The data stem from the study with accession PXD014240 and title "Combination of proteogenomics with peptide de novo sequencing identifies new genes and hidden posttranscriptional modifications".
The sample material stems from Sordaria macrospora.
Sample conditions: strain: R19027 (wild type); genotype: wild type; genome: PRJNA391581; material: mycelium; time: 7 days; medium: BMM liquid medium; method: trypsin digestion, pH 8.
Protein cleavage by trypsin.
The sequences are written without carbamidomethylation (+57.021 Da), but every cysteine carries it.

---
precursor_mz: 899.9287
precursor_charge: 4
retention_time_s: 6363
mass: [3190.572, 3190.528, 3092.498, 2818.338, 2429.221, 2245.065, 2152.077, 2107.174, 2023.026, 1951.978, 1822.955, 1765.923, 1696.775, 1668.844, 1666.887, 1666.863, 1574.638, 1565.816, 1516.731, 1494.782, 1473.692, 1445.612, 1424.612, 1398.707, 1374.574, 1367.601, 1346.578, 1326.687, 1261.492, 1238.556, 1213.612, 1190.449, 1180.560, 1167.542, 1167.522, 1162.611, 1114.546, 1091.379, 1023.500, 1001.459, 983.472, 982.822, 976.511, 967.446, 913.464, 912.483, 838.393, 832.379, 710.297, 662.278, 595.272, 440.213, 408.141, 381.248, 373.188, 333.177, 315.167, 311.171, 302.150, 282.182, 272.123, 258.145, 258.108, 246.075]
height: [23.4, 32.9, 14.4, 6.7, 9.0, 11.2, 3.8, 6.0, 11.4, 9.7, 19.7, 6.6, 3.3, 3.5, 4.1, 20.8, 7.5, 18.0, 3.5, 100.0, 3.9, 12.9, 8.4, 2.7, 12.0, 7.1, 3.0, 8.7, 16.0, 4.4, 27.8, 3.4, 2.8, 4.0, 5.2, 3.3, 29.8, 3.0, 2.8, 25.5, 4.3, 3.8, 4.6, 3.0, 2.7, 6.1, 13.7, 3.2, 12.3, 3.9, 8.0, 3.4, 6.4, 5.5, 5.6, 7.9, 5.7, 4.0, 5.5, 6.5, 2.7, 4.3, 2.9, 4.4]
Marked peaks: y_3 = 333.18, y_5 = 595.27, y_6 = 710.30, y_7 = 838.39, y_8 = 1001.46, y_9 = 1114.55, y_10 = 1213.61, y_11 = 1326.69, y_13 = 1494.78, y_14 = 1565.82, y_15 = 1666.86, y_16 = 1765.92, y_17 = 1822.96, y_18 = 1951.98, y_18++ = 976.51, y_19 = 2023.03, y_20 = 2152.08, y_30 = 3092.50, b_3 = 408.14, b_10 = 1091.38, b_11 = 1190.45, b_12 = 1261.49, b_13 = 1374.57, b_14 = 1445.61, b_15 = 1574.64, y_3-H2O = 315.17, a_13 = 1346.58, AEG internal = 258.11, GVT internal = 258.15, AEA internal = 272.12, PAI internal = 282.18, PFG internal = 302.15, PFGA internal = 373.19, PAIV internal = 381.25
Shortlist:
1. DEYPFGASSDVALAEAEGVTAPAIVLYKDFDEGK with a sodium ion in place of a proton (+21.982 Da) (unlocalised) | 0.90
Protein's organism: Sordaria macrospora
Measured neutral mass: 3595.686 Da